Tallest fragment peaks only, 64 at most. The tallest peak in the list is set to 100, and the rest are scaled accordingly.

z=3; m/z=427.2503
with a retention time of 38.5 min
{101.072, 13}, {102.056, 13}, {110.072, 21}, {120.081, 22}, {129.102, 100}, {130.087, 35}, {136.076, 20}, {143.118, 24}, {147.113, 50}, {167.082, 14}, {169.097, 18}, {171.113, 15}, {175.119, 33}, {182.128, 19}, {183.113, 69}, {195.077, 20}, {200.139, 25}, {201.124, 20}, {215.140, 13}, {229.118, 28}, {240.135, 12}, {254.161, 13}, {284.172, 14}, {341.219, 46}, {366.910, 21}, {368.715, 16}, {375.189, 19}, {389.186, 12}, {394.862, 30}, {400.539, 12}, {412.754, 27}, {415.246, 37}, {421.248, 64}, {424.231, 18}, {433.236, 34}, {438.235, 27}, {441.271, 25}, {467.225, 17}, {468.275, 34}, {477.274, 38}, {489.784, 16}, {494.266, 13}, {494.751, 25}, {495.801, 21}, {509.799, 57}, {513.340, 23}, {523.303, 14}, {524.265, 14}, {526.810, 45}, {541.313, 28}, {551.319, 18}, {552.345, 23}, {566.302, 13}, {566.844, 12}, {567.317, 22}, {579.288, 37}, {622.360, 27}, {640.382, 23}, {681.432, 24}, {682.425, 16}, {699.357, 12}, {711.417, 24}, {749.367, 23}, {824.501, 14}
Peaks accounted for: 147.113: y1; 284.172: y2; 541.313: y4; 640.382: y5; 711.417: y6; 824.501: y7; 412.754: y7^2+; 477.274: y8^2+; 526.810: y9^2+; 567.317: b10^2+; 129.102: y1-H2O; 130.087: y1-NH3; 523.303: y4-H2O; 468.275: y8-H2O^2+; 438.235: b4-H2O; 551.319: b5-H2O; 622.360: b6-H2O; 489.784: b9-H2O^2+; 101.072: a1; 200.139: a2; 421.248: p-H2O^3+; 441.271: VVEL internal; 102.056: immonium E; 110.072: immonium H
First choice: QVVELAVKEHK
Assignment confidence: 0.99
Could also be: none found
Mods: none | Theoretical neutral mass: 1278.7296 Da | Precursor mass error: -0.4 ppm | Share of listed intensity explained: 44% | Protein match: Citron Rho-interacting kinase (CIT, O14578) | Location: 1087-1097

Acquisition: Species of origin: Homo sapiens. The sample: material: cultured breast cancer cells. For digestion, trypsin was used. Fragment ions were generated by HCD.